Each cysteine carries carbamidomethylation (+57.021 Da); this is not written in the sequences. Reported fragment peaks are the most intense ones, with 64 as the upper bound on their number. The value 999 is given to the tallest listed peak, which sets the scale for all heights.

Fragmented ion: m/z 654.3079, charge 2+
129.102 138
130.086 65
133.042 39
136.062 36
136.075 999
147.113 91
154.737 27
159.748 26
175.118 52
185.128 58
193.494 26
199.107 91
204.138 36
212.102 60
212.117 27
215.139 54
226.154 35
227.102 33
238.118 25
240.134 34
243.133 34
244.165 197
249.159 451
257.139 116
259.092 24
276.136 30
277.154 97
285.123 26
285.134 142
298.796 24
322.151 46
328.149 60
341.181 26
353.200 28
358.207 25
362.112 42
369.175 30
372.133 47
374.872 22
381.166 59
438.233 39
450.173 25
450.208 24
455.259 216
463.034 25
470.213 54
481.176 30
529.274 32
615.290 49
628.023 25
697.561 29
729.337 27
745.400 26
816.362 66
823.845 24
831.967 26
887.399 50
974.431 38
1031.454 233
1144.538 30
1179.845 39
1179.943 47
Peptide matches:
1. YLGSASNCPNPK	0.99
PTMs: only the fixed ones; Calculated mass: 1306.5976 Da; Error: +2.8 ppm; Share of listed intensity explained: 66%; Protein match: Leucine-rich repeat-containing protein 58 (LRRC58, Q96CX6); Position in protein: 289-300; Organism: Homo sapiens
Fragment ions: 147.113 (y1) | 244.165 (y2) | 358.207 (y3) | 455.259 (y4) | 615.290 (y5) | 729.337 (y6) | 816.362 (y7) | 887.399 (y8) | 974.431 (y9) | 1031.454 (y10) | 1144.538 (y11) | 277.154 (b2) | 129.102 (y1-18) | 130.086 (y1-17) | 226.154 (y2-18) | 341.181 (y3-17) | 438.233 (y4-17) | 249.159 (a2) | 212.102 (internal PN) | 362.112 (internal SNC) | 372.133 (internal NCP) | 133.042 (imm C(cam)) | 136.075 (imm Y)

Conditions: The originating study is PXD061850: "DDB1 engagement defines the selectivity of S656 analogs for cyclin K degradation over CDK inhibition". Source organism: Homo sapiens. Sample details: strain: OCI-AML5; material: cells. The protease here was trypsin. Fragmentation by HCD; spectra measured on Q Exactive HF.